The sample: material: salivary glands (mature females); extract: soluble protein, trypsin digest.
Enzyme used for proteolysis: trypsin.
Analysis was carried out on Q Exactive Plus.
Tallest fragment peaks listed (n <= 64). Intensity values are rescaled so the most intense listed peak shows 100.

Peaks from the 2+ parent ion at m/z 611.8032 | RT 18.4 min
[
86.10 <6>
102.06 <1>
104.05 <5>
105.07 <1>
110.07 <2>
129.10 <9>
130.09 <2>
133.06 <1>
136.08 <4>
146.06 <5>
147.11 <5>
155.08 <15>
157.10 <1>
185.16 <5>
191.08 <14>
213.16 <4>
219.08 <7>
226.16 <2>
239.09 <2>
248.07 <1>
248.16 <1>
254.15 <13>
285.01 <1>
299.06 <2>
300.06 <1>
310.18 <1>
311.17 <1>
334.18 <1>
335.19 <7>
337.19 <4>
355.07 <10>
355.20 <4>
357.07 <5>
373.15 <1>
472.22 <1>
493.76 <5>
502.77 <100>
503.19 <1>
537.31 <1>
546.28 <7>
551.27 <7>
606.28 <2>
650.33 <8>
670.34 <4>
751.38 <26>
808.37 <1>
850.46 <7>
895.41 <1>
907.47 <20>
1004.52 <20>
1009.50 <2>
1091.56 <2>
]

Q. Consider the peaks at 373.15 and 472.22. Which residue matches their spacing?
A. Gap: 99.07 | Match: valine (V) | Residue mass: 99.07

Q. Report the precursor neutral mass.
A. 1221.592 Da, obtained as 2 × (m/z − 1.00728).

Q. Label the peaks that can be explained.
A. 147.11 is y1, 248.16 is y2, 335.19 is y3, 551.27 is y5, 650.33 is y6, 751.38 is y7, 850.46 is y8, 907.47 is y9, 1004.52 is y10, 502.77 is y10++, 1091.56 is y11, 546.28 is y11++, 219.08 is b2, 373.15 is b4, 472.22 is b5, 129.10 is y1-H2O, 130.09 is y1-NH3, 493.76 is y10-H2O++, 191.08 is a2, 155.08 is int PG, 157.10 is int GV, 254.15 is int PGV, 355.20 is int PGVT, 104.05 is immonium M

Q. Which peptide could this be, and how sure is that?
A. MSPGVTVTN[Deamidated]STK
Estimated probability: 98%

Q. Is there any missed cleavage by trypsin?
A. It has none.

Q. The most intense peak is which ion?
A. The ion y10++ gives the peak at m/z 502.77; it corresponds to the last 10 residues (PGVTVTNSTK), charge 2+.

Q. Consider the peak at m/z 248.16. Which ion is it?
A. Identity of m/z 248.16: y2 - the last 2 residues (TK), charge 1+.

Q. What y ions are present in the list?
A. y1, y2, y3, y5, y6, y7, y8, y9, y10 and y11.